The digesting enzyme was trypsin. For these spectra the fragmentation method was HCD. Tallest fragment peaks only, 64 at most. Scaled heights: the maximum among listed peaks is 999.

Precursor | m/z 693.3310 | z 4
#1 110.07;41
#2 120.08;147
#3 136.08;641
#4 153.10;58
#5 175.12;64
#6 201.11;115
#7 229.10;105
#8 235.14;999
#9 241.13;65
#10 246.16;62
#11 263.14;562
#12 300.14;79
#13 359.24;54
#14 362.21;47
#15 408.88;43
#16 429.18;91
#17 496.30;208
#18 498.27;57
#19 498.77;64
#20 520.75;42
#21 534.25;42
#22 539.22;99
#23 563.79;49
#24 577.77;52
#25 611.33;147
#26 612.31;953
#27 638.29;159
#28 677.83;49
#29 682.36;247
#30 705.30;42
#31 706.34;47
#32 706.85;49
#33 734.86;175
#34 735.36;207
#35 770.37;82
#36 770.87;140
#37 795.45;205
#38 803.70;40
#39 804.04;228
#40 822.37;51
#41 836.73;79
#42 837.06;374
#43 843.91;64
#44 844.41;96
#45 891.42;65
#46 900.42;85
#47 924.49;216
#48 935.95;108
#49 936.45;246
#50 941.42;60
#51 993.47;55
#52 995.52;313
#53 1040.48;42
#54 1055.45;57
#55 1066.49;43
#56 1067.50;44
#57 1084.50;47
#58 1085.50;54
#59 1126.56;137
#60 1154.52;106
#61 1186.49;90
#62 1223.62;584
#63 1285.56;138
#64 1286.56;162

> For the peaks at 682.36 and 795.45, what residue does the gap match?
Delta = 113.09; match: leucine or isoleucine (L/I) (residue mass 113.08).

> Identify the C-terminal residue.
R, that is, arginine.

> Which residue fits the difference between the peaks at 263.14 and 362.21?
Between the peaks lies a gap of 99.07, matching valine (V), for which the residue mass is 99.07.

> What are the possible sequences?
1. VYVGETHNPSFAGGMPMAELADHIAR, probability 99%

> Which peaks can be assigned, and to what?
- a2+, 235.14
- y11++, 612.31
- Y immonium, 136.08
- y11+, 1223.62
- b2+, 263.14
- y9+, 995.52
- y6+, 682.36
- y8+, 924.49
- y4+, 496.30
- y14++ M+1, 735.36
- y7+, 795.45
- y14++, 734.86
- F immonium, 120.08
- y5+, 611.33
- y15++ M+1, 770.87
- y10+, 1126.56
- MP-CO internal, 201.11
- y18++, 935.95
- MP internal, 229.10
- y16++ M+1, 844.41
- PMAE internal, 429.18
- b8+, 900.42
- y15++, 770.37
- PMA internal, 300.14
- y24+++, 836.73
- y16++, 843.91
- y9++ M+1, 498.77
- y1+, 175.12
- y2+, 246.16
- y9++, 498.27
- y3+, 359.24
- b10+ M+1, 1085.50
- y10++, 563.79
- y12++, 677.83
- b10+, 1084.50
- b3+, 362.21
- b10-H2O+ M+1, 1067.50
- b10-H2O+, 1066.49
- H immonium, 110.07
- y23+++, 803.70

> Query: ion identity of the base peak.
m/z 235.14 is labelled a2+, which refers to the first 2 residues (VY), charge 1+, minus CO.

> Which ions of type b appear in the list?
b2, b3, b8 and b10.

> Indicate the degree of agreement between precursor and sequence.
Theoretical m/z = 693.3324, thus error = -2.0 ppm.

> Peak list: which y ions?
y1, y2, y3, y4, y5, y6, y7, y8, y9, y10, y11, y12, y14, y15, y16, y18, y23 and y24.